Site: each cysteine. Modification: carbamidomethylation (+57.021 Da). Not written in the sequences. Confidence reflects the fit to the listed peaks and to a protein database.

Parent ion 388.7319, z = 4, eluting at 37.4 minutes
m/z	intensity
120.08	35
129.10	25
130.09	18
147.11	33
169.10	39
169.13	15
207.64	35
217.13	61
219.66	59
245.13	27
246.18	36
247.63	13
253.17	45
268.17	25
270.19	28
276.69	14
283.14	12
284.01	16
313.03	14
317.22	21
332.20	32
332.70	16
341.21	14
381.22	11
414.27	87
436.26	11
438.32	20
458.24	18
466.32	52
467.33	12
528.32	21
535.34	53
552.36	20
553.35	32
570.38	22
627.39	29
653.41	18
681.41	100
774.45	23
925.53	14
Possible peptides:
1. IRPVSQPFVNPAVK (0.99)
Molecular formula: C72H118N20O18 | Monoisotopic mass: 1550.8933 Da | Mass error: +3.3 ppm | Matched intensity: 83% | Backbone bonds with an ion: 11 of 13 | Protein: Uncharacterized protein C1orf87 (C1orf87, Q8N0U7)
Ion assignments:
120.08	35	immonium F
129.10	25	y1-H2O
130.09	18	y1-NH3
147.11	33	y1
169.10	39	PA internal
169.13	15	none
207.64	35	y4^2
217.13	61	PF-CO internal
219.66	59	none
245.13	27	PF internal
246.18	36	y2
247.63	13	none
253.17	45	b2-NH3
268.17	25	PAV internal
270.19	28	b2
276.69	14	none
283.14	12	NPA internal
284.01	16	none
313.03	14	none
317.22	21	y3
332.20	32	b6-H2O^2
332.70	16	none
341.21	14	b6^2
381.22	11	b7-NH3^2
414.27	87	y4
436.26	11	y8^2
438.32	20	a4
458.24	18	PFVN internal
466.32	52	b4
467.33	12	none
528.32	21	y5
535.34	53	b5-H2O
552.36	20	none
553.35	32	b5
570.38	22	none
627.39	29	y6
653.41	18	a6
681.41	100	b6
774.45	23	y7
925.53	14	b8

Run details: The sample derives from Homo sapiens. Protein digestion was performed with trypsin. The peptide ions were fragmented by HCD.